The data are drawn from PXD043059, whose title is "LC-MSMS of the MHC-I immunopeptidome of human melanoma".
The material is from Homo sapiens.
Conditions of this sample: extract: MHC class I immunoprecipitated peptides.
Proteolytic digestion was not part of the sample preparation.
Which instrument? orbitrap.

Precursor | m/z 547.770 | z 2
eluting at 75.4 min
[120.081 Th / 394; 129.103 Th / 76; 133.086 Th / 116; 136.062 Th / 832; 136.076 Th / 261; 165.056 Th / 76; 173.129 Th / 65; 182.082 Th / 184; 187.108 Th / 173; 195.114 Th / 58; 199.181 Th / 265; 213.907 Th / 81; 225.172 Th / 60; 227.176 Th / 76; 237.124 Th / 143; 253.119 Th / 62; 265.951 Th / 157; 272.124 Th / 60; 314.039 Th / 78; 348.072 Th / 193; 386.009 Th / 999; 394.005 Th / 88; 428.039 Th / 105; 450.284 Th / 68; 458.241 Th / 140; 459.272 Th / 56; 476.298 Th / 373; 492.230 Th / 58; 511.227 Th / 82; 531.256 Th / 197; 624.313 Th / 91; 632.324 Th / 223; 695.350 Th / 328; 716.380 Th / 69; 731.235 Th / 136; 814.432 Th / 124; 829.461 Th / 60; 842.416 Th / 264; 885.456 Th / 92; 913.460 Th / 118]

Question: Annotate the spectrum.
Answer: [(182.082, "y1"), (253.119, "y2"), (511.227, "b4"), (624.313, "b5"), (695.350, "b6"), (842.416, "b7"), (913.460, "b8"), (885.456, "a8"), (120.081, "imm F"), (136.076, "imm Y")]

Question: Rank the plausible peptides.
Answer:
- (pyro)-QRQDIAFAY, very high, 99%

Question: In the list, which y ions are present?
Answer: y1 and y2.

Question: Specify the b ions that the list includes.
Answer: b4, b5, b6, b7 and b8.